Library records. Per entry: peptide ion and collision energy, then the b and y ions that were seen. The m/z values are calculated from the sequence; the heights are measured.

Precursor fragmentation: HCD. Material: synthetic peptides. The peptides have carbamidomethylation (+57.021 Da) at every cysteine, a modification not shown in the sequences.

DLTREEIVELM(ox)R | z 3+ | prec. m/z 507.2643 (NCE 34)
1) 175.119; 487 [y(1)+]
2) 218.123; 49 [y(3)++]
3) 229.118; 463 [b(2)+]
4) 308.158; 24 [b(5)++]
5) 322.154; 122 [y(2)+]
6) 332.178; 97 [y(5)++]
7) 372.680; 97 [b(6)++]
8) 429.222; 24 [b(7)++]
9) 435.238; 439 [y(3)+]
10) 486.267; 49 [b(4)+]
11) 564.281; 804 [y(4)+]
12) 646.337; 536 [y(10)++]
13) 663.349; 414 [y(5)+]
14) 744.352; 999 [b(6)+]
15) 776.433; 24 [y(6)+]
16) 857.436; 536 [b(7)+]
17) 956.505; 73 [b(8)+]

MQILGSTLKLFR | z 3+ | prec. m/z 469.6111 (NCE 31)
1) 175.119; 90 [y(1)+]
2) 260.106; 549 [b(2)+]
3) 282.187; 20 [y(4)++]
4) 322.187; 100 [y(2)+]
5) 338.729; 20 [y(5)++]
6) 373.190; 80 [b(3)+]
7) 389.253; 50 [y(6)++]
8) 432.769; 100 [y(7)++]
9) 435.271; 240 [y(3)+]
10) 461.279; 659 [y(8)++]
11) 517.821; 999 [y(9)++]
12) 563.366; 270 [y(4)+]
13) 574.364; 729 [y(10)++]
14) 638.393; 80 [y(11)++]
15) 676.450; 180 [y(5)+]
16) 777.498; 140 [y(6)+]
17) 864.530; 120 [y(7)+]
18) 921.552; 799 [y(8)+]
19) 1034.636; 280 [y(9)+]

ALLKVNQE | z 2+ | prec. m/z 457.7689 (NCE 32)
1) 148.060; 367 [y(1)+]
2) 185.128; 928 [b(2)+]
3) 276.119; 173 [y(2)+]
4) 298.213; 102 [b(3)+]
5) 320.213; 20 [b(6)++]
6) 390.162; 214 [y(3)+]
7) 426.307; 61 [b(4)+]
8) 489.230; 92 [y(4)+]
9) 525.376; 214 [b(5)+]
10) 617.325; 428 [y(5)+]
11) 639.419; 224 [b(6)+]
12) 730.409; 999 [y(6)+]
13) 767.477; 61 [b(7)+]
14) 843.493; 51 [y(7)+]

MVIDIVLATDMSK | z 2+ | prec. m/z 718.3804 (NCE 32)
1) 147.113; 110 [y(1)+]
2) 231.116; 999 [b(2)+]
3) 234.145; 140 [y(2)+]
4) 344.200; 120 [b(3)+]
5) 365.185; 150 [y(3)+]
6) 459.227; 480 [b(4)+]
7) 480.212; 170 [y(4)+]
8) 572.311; 130 [b(5)+]
9) 581.260; 270 [y(5)+]
10) 603.326; 20 [y(11)++]
11) 652.297; 460 [y(6)+]
12) 671.380; 40 [b(6)+]
13) 765.381; 569 [y(7)+]
14) 864.450; 609 [y(8)+]
15) 977.534; 190 [y(9)+]
16) 1092.561; 440 [y(10)+]
17) 1205.645; 440 [y(11)+]
18) 1304.713; 40 [y(12)+]

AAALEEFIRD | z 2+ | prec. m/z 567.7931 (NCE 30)
1) 134.045; 50 [y(1)+]
2) 143.081; 430 [b(2)+]
3) 214.119; 619 [b(3)+]
4) 290.146; 180 [y(2)+]
5) 327.203; 100 [b(4)+]
6) 403.230; 90 [y(3)+]
7) 456.245; 50 [b(5)+]
8) 461.237; 40 [y(7)++]
9) 550.298; 220 [y(4)+]
10) 585.288; 20 [b(6)+]
11) 679.341; 460 [y(5)+]
12) 808.384; 999 [y(6)+]
13) 921.468; 430 [y(7)+]
14) 992.505; 350 [y(8)+]

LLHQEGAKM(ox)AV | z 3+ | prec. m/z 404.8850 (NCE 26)
1) 118.086; 490 [y(1)+]
2) 189.123; 190 [y(2)+]
3) 227.175; 90 [b(2)+]
4) 311.171; 160 [b(5)++]
5) 336.159; 130 [y(3)+]
6) 339.682; 120 [b(6)++]
7) 364.234; 370 [b(3)+]
8) 439.248; 190 [b(8)++]
9) 464.254; 220 [y(4)+]
10) 493.740; 559 [y(9)++]
11) 512.766; 200 [b(9)++]
12) 535.291; 130 [y(5)+]
13) 548.284; 869 [b(10)++]
14) 550.282; 999 [y(10)++]
15) 592.312; 240 [y(6)+]
16) 621.336; 160 [b(5)+]
17) 721.355; 100 [y(7)+]
18) 749.394; 310 [b(7)+]
19) 849.413; 180 [y(8)+]
20) 877.489; 440 [b(8)+]

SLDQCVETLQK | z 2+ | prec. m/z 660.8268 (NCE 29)
1) 147.113; 220 [y(1)+]
2) 201.123; 669 [b(2)+]
3) 275.171; 240 [y(2)+]
4) 316.150; 280 [b(3)+]
5) 388.255; 190 [y(3)+]
6) 439.226; 40 [y(7)++]
7) 444.209; 110 [b(4)+]
8) 489.303; 480 [y(4)+]
9) 503.255; 40 [y(8)++]
10) 560.769; 60 [y(9)++]
11) 604.240; 70 [b(5)+]
12) 617.311; 20 [y(10)++]
13) 618.346; 689 [y(5)+]
14) 703.308; 20 [b(6)+]
15) 717.414; 589 [y(6)+]
16) 877.445; 979 [y(7)+]
17) 1005.503; 300 [y(8)+]
18) 1120.530; 999 [y(9)+]

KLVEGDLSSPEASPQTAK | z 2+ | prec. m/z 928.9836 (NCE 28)
1) 147.113; 30 [y(1)+]
2) 218.150; 40 [y(2)+]
3) 242.186; 30 [b(2)+]
4) 319.198; 70 [y(3)+]
5) 341.255; 80 [b(3)+]
6) 447.256; 10 [y(4)+]
7) 470.297; 70 [b(4)+]
8) 527.319; 30 [b(5)+]
9) 544.309; 300 [y(5)+]
10) 631.341; 110 [y(6)+]
11) 642.346; 120 [b(6)+]
12) 657.333; 10 [b(13)++]
13) 702.378; 80 [y(7)+]
14) 755.430; 100 [b(7)+]
15) 808.394; 20 [y(16)++]
16) 820.412; 20 [b(16)++]
17) 831.421; 10 [y(8)+]
18) 842.462; 80 [b(8)+]
19) 864.936; 20 [y(17)++]
20) 928.473; 999 [y(9)+]
21) 929.494; 519 [b(9)+]
22) 1015.505; 170 [y(10)+]
23) 1102.537; 230 [y(11)+]
24) 1155.589; 40 [b(11)+]
25) 1215.622; 130 [y(12)+]
26) 1226.626; 70 [b(12)+]
27) 1313.658; 170 [b(13)+]
28) 1330.649; 50 [y(13)+]
29) 1387.670; 170 [y(14)+]
30) 1516.713; 160 [y(15)+]
31) 1538.770; 20 [b(15)+]
32) 1615.781; 90 [y(16)+]
33) 1639.817; 10 [b(16)+]
34) 1710.854; 10 [b(17)+]
35) 1728.865; 30 [y(17)+]

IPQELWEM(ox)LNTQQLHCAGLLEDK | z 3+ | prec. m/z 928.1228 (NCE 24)
1) 147.113; 348 [y(1)+]
2) 211.144; 391 [b(2)+]
3) 262.140; 825 [y(2)+]
4) 339.203; 261 [b(3)+]
5) 391.182; 174 [y(3)+]
6) 468.245; 999 [b(4)+]
7) 504.266; 174 [y(4)+]
8) 521.753; 434 [y(9)++]
9) 581.329; 782 [b(5)+]
10) 642.324; 174 [y(11)++]
11) 745.409; 261 [y(7)+]
12) 767.409; 348 [b(6)+]
13) 813.899; 174 [y(14)++]
14) 870.441; 348 [y(15)++]
15) 896.451; 304 [b(7)+]
16) 905.440; 652 [y(8)+]
17) 943.959; 521 [y(16)++]
18) 1008.480; 565 [y(17)++]
19) 1019.480; 174 [b(16)++]
20) 1042.499; 608 [y(9)+]
21) 1043.487; 565 [b(8)+]
22) 1101.520; 869 [y(18)++]
23) 1155.583; 130 [y(10)+]
24) 1156.571; 348 [b(9)+]
25) 1158.062; 348 [y(19)++]
26) 1196.593; 174 [b(20)++]
27) 1222.583; 348 [y(20)++]
28) 1283.641; 174 [y(11)+]
29) 1286.612; 391 [y(21)++]
30) 1499.720; 174 [b(12)+]

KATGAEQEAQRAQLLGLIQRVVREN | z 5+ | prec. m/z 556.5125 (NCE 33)
1) 133.061; 30 [y(1)+]
2) 200.139; 40 [b(2)+]
3) 279.648; 30 [b(6)++]
4) 301.187; 30 [b(3)+]
5) 343.677; 20 [b(7)++]
6) 358.208; 90 [b(4)+]
7) 408.198; 20 [b(8)++]
8) 429.246; 300 [b(5)+]
9) 450.754; 40 [y(7)++]
10) 507.296; 80 [y(8)++]
11) 558.288; 210 [b(6)+]
12) 563.838; 60 [y(9)++]
13) 589.023; 70 [y(15)+++]
14) 592.349; 909 [y(10)++]
15) 616.341; 20 [y(5)+]
16) 621.315; 50 [b(12)++]
17) 631.710; 430 [y(16)+++]
18) 648.891; 320 [y(11)++]
19) 655.389; 999 [y(17)+++]
20) 685.345; 160 [b(13)++]
21) 686.347; 140 [b(7)+]
22) 698.403; 959 [y(18)+++]
23) 705.433; 130 [y(12)++]
24) 741.089; 230 [y(19)+++]
25) 741.887; 80 [b(14)++]
26) 769.462; 40 [y(13)++]
27) 804.981; 50 [y(14)++]
28) 815.389; 40 [b(8)+]
29) 883.481; 30 [b(17)++]

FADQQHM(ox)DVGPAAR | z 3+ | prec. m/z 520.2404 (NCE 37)
1) 175.119; 320 [y(1)+]
2) 207.627; 40 [y(4)++]
3) 219.113; 270 [b(2)+]
4) 246.156; 110 [y(2)+]
5) 317.193; 90 [y(3)+]
6) 334.140; 50 [b(3)+]
7) 414.246; 250 [y(4)+]
8) 471.267; 999 [y(5)+]
9) 485.232; 170 [y(9)++]
10) 570.336; 599 [y(6)+]
11) 670.804; 150 [y(12)++]
12) 685.363; 430 [y(7)+]
13) 706.323; 100 [y(13)++]
14) 832.398; 170 [y(8)+]
15) 969.457; 140 [y(9)+]

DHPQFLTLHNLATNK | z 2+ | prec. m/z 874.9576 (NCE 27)
1) 253.093; 500 [b(2)+]
2) 261.156; 36 [y(2)+]
3) 362.203; 83 [y(3)+]
4) 433.241; 83 [y(4)+]
5) 625.273; 59 [b(5)+]
6) 658.841; 48 [b(11)++]
7) 660.367; 59 [y(6)+]
8) 694.359; 48 [b(12)++]
9) 738.357; 83 [b(6)+]
10) 744.883; 48 [b(13)++]
11) 748.915; 999 [y(13)++]
12) 797.426; 83 [y(7)+]
13) 801.905; 71 [b(14)++]
14) 817.444; 155 [y(14)++]
15) 910.510; 36 [y(8)+]
16) 952.489; 59 [b(8)+]
17) 1011.558; 107 [y(9)+]
18) 1124.642; 83 [y(10)+]
19) 1203.591; 36 [b(10)+]
20) 1271.711; 83 [y(11)+]
21) 1316.675; 48 [b(11)+]
22) 1387.712; 48 [b(12)+]
23) 1399.769; 48 [y(12)+]
24) 1496.822; 226 [y(13)+]

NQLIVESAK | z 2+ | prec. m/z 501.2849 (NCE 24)
1) 147.113; 30 [y(1)+]
2) 218.150; 20 [y(2)+]
3) 243.109; 649 [b(2)+]
4) 305.182; 70 [y(3)+]
5) 356.193; 300 [b(3)+]
6) 434.225; 120 [y(4)+]
7) 444.263; 40 [y(8)++]
8) 469.277; 60 [b(4)+]
9) 533.293; 420 [y(5)+]
10) 646.377; 689 [y(6)+]
11) 759.461; 999 [y(7)+]
12) 887.520; 20 [y(8)+]

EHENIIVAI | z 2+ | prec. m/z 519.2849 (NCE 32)
1) 132.102; 589 [y(1)+]
2) 203.139; 599 [y(2)+]
3) 267.109; 100 [b(2)+]
4) 396.151; 90 [b(3)+]
5) 510.194; 270 [b(4)+]
6) 623.278; 999 [b(5)+]
7) 736.362; 589 [b(6)+]
8) 835.431; 220 [b(7)+]
9) 906.468; 70 [b(8)+]